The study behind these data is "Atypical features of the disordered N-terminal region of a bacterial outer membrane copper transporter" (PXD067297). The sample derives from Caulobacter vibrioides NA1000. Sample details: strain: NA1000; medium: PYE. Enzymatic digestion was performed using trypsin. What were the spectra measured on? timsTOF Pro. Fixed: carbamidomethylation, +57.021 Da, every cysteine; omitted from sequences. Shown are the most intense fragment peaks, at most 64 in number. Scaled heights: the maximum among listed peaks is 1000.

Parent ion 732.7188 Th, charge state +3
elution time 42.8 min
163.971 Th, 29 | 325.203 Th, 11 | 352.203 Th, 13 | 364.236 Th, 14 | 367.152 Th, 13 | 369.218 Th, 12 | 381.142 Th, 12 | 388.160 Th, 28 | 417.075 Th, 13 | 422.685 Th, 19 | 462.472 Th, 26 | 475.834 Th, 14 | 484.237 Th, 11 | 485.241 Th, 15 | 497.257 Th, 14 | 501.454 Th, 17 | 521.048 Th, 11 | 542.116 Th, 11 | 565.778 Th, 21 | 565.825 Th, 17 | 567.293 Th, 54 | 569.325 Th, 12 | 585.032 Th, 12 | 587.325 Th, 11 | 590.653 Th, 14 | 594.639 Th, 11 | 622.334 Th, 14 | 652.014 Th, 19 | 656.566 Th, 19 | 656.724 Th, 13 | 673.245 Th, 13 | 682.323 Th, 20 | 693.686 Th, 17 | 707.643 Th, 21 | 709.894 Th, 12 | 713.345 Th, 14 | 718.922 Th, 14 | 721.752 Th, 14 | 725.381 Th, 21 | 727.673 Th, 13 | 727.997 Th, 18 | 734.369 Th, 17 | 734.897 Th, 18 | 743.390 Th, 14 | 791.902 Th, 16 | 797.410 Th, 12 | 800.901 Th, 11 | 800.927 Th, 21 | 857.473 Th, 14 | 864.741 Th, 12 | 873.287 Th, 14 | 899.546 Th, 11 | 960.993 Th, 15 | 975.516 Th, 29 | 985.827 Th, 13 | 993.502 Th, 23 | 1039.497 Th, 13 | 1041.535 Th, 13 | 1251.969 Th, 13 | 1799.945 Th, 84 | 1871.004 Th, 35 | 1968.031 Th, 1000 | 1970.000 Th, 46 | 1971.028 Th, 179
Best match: VEPASLDQLLHPTIDPSAHR
Chance of being right: 0.90
PTMs: none
Theoretical neutral mass: 2195.1335 Da
Mass error: +0.5 ppm
Explained intensity: 58%
Bonds covered: 9 of 19
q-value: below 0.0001
From protein: Pyruvate, phosphate dikinase (CCNA_01538, A0A0H3C7L8)
Position in protein: 390-409
Ions assigned:
- int LLH, 364.24
- b5, 484.24
- y9++, 497.26
- y10++, 565.78
- y5, 567.29
- y11++, 622.33
- y6, 682.32
- y14-NH3++, 791.90
- y9-H2O, 975.52
- y9, 993.50
- y16, 1799.95
- y17, 1871.00
- y18, 1968.03